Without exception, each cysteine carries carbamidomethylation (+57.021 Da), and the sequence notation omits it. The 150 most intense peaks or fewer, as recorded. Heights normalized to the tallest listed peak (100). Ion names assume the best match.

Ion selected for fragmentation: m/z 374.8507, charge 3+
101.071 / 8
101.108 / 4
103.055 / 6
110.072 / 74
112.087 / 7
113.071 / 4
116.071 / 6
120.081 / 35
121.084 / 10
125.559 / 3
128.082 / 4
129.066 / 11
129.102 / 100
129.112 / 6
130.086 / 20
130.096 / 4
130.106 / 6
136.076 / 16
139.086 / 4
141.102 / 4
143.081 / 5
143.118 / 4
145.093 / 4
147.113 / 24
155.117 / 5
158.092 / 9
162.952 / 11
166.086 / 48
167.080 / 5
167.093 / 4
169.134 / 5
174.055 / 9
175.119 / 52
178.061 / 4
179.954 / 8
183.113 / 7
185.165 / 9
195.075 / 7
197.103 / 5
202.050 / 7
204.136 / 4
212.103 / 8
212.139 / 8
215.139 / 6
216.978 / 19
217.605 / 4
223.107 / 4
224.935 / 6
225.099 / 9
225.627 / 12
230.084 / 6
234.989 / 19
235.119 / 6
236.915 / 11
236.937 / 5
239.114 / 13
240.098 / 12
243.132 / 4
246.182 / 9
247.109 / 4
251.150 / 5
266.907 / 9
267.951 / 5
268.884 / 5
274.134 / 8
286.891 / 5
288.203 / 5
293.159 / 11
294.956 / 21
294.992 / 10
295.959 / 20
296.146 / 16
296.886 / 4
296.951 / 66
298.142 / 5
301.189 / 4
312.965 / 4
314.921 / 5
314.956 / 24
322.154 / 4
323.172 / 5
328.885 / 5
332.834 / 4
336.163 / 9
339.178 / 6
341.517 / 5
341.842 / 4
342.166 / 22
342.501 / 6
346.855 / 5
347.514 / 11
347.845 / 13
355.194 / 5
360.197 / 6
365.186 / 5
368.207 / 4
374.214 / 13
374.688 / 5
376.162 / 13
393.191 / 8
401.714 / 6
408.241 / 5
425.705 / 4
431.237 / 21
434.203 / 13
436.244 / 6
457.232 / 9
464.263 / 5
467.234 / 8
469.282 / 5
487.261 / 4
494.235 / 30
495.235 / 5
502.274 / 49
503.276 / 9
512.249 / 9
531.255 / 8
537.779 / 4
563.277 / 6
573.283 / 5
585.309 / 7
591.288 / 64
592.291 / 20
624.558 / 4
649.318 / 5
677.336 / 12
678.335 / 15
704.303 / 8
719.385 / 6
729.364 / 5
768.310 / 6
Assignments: a_1 at 101.071, imm(K) at 101.108, imm(R-NH3) at 112.087, imm(R) at 129.112, y_1-NH3 at 158.092, y_1 at 175.119, b_2-H2O at 239.114, b_2-NH3 at 240.098, y_4++ at 296.146, y_5++ at 360.197, y_2 at 393.191, y_3 at 494.235, y_3 isotope at 495.235, y_4-H2O at 573.283, y_4 at 591.288, y_4 isotope at 592.291, y_5 at 719.385
Candidates, best first: {"QQM(ox)KPTW(diox)R": "90%"}
Chemical formula: C47H75N15O15S
Calculated mass: 1121.5288 Da
Precursor error: +1.3 ppm

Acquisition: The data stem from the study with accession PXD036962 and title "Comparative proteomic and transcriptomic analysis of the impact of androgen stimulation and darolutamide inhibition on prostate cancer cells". Sample organism: Homo sapiens. Sample conditions: strain: VCaP; material: prostate cancer cell line. Digestion of the proteins employed trypsin. Measured on Q Exactive Plus (HCD).